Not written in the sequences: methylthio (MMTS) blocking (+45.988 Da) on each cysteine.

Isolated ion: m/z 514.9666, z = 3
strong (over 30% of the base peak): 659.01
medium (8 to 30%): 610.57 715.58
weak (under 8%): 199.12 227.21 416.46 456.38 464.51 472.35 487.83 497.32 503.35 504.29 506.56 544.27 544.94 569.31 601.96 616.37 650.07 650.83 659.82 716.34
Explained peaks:
659.01  y11^2
715.58  y12^2
503.35  y4
650.07  y11-18^2
601.96  y10^2
199.12  a2
227.21  b2
544.27  y9^2
616.37  y5
504.29  y4 iso1
Suggested sequence: LLNDLKTELSQLR [near certain]
Mods: none
Monoisotopic mass: 1541.8777 Da
Precursor error: +0.2 ppm
Backbone bonds with an ion: 6 of 12
Residues whose order the peaks leave open: L5-E8, S10-R13

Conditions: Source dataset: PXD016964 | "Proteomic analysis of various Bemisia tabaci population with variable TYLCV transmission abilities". organism=Bemisia tabaci. Conditions of this sample: material: whole adult insects; medium: cotton seedlings. The peptides come from proteins digested with trypsin. Instrument = LTQ Orbitrap Velos. The fragment scans are low resolution (about ±0.5 m/z).